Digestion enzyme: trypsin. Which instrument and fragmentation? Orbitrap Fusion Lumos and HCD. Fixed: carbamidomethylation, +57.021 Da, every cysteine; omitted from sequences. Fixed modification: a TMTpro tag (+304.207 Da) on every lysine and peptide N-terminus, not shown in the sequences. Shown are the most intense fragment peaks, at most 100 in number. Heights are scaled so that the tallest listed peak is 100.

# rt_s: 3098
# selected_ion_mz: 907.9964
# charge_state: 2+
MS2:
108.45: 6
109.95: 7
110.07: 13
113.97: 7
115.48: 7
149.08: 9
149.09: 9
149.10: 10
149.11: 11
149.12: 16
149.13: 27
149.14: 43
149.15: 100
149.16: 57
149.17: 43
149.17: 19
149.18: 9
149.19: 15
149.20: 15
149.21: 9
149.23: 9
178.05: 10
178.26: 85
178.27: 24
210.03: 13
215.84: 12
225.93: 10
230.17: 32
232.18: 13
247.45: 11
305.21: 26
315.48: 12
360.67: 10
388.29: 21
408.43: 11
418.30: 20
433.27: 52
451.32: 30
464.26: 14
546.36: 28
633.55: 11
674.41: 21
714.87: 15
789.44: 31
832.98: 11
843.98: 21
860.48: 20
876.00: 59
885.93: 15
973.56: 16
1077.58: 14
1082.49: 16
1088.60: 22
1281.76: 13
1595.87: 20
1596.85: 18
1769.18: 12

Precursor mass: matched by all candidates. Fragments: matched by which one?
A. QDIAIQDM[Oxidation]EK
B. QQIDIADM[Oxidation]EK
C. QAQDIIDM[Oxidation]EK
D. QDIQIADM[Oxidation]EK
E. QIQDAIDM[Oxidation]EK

Option E.

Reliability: 99%
What each peak is: 305.21 [cleaved tag]; 433.27 [b1]; 451.32 [y1]; 546.36 [b2]; 674.41 [b3]; 789.44 [b4]; 860.48 [b5]; 876.00 [parent-CH4SO^2]; 973.56 [b6]; 1077.58 [y7-CH4SO]; 1088.60 [b7]